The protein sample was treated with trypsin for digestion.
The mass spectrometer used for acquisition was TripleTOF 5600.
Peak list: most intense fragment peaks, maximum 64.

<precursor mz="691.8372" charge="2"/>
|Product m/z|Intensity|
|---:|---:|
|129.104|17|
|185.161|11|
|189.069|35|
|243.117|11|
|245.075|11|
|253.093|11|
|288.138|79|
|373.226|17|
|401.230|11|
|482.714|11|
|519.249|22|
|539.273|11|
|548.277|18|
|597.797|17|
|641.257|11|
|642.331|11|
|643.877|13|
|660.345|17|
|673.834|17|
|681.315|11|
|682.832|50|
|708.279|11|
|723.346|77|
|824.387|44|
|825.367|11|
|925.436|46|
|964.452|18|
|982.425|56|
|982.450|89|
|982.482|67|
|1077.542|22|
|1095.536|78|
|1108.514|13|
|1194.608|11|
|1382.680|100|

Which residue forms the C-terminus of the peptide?
That is lysine (K).

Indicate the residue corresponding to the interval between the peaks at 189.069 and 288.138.
Gap of 99.069 observed, consistent with residue mass 99.068 for valine (V).

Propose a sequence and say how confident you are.
GMVIGTTGFDEAGK, almost certain

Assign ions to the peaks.
129.10: y1-H2O
189.07: b2
288.14: b3
401.23: b4
482.71: y10-H2O 2+
519.25: y5
539.27: y11-H2O 2+
548.28: y11 2+
597.80: y12 2+
642.33: b7-H2O
660.35: b7
682.83: p-H2O 2+
723.35: y7
824.39: y8
925.44: y9
964.45: y10-H2O
982.45: y10
1077.54: y11-H2O
1095.54: y11
1108.51: b11
1194.61: y12
1382.68: p